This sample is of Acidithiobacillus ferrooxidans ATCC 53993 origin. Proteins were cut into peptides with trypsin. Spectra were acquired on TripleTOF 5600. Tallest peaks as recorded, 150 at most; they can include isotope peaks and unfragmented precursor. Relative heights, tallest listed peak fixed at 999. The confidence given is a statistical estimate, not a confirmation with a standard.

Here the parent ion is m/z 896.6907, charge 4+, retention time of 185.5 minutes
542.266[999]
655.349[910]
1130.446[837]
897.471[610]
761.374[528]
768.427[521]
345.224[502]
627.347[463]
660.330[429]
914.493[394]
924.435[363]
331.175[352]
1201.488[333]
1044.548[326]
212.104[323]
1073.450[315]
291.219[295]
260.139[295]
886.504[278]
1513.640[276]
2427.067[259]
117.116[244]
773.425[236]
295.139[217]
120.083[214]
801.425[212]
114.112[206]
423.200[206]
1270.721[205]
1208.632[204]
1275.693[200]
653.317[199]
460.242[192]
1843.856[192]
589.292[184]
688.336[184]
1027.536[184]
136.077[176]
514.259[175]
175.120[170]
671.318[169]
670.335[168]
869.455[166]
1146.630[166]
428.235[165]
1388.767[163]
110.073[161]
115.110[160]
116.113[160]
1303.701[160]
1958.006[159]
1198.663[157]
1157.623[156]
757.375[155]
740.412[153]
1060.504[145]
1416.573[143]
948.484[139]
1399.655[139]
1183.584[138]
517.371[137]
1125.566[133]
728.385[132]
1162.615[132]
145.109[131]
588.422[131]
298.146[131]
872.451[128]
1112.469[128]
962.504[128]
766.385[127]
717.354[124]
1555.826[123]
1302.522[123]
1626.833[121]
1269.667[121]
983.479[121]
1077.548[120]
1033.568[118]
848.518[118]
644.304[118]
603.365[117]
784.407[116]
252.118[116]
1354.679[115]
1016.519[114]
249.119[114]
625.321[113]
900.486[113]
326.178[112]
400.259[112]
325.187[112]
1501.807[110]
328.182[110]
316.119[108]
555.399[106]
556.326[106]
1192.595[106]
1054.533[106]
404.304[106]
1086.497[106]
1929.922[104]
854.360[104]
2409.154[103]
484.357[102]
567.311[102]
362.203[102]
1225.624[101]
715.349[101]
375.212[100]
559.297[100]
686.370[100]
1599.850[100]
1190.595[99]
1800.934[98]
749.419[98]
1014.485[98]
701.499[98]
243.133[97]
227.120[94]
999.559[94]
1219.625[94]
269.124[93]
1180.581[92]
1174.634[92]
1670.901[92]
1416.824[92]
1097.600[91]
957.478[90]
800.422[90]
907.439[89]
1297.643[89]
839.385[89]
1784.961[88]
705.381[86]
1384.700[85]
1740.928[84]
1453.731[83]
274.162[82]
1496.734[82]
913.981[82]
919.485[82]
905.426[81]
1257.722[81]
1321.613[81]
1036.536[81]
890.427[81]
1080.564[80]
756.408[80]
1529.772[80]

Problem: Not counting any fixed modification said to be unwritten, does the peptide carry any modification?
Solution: Yes. Present: an iTRAQ 4-plex tag on the N-terminus and methylthio (MMTS) blocking on C23.

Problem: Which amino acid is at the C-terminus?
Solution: R, that is, arginine.

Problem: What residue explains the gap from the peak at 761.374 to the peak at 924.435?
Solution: The residue mass of tyrosine (Y) is 163.063, which matches the gap of 163.061.

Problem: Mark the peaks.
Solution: y1 at 175.120, y3 at 345.224, y4 at 460.242, y5 at 589.292, y6 at 660.330, y7 at 761.374, y8 at 924.435, y9 at 1073.450, y10 at 1130.446, y11 at 1201.488, y12 at 1302.522, y13 at 1416.573, y14 at 1513.640, y19^3 at 715.349, b1 at 260.139, b2 at 331.175, b4 at 542.266, b5 at 655.349, b6 at 768.427, b8 at 1044.548, b9 at 1157.623, b14^2 at 872.451, b16 at 1958.006, y10-H2O at 1112.469, y22-H2O at 2409.154, y25-H2O^2 at 1399.655, b8-NH3 at 1027.536, b15-H2O^2 at 913.981, b25-H2O^2 at 1453.731, int(LE) at 243.133, int(PNL) at 325.187, int(FTI) at 362.203, int(PNLLE) at 567.311, int(PADRFT) at 688.336, immonium F at 120.083, immonium Y at 136.077, whole tag at 145.109, reporter ion at 114.112, reporter ion at 115.110, reporter ion at 116.113, reporter ion at 117.116

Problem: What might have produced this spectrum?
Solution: (itraq4)-DAPNLLEFLPADRFTILPNTAGC(mmts)YTAEDAVR - near certain, 99%

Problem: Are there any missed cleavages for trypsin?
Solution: 1 altogether: after R13.